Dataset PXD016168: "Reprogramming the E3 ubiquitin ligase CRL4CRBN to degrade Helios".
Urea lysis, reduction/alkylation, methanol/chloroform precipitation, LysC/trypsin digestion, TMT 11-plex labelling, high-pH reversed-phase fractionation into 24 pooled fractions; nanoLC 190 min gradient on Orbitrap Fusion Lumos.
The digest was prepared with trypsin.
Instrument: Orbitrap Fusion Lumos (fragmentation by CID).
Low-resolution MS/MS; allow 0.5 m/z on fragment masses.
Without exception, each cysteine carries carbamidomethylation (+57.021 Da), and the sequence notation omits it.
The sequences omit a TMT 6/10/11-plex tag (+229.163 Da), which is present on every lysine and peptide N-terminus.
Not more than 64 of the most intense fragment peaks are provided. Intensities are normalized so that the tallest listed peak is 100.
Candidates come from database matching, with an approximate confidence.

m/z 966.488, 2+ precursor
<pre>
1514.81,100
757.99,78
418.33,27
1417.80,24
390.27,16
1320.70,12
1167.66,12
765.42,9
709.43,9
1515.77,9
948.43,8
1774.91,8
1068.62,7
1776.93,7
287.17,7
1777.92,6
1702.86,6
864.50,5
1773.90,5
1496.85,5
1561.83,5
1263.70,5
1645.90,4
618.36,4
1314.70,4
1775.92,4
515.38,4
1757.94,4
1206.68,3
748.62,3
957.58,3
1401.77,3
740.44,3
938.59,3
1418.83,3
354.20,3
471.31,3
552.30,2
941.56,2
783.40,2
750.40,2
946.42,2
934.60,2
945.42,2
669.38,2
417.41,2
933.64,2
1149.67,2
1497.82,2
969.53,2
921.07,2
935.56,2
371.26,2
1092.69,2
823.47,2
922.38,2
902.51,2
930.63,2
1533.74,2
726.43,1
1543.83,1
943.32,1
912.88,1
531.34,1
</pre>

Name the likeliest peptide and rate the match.
GMPPGGGGEVVFSCPVR
P(correct): 99%

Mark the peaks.
287.17	b1
354.20	y3-NH3
371.26	y3
390.27	a2
418.33	b2
515.38	b3
531.34	y4
618.36	y5
669.38	b5
709.43	y14^2 or b6-NH3
726.43	b6
757.99	y15^2
765.42	y6 or b7-H2O
783.40	b7
864.50	y7
941.56	a9
957.58	precursor-H2O^2
969.53	b9
1068.62	b10
1167.66	b11
1206.68	y11
1263.70	y12
1314.70	b12
1320.70	y13
1401.77	b13
1417.80	y14
1418.83	y14+i
1496.85	y15-H2O
1514.81	y15
1515.77	y15+i
1543.83	b14-H2O
1561.83	b14
1645.90	y16
1757.94	b16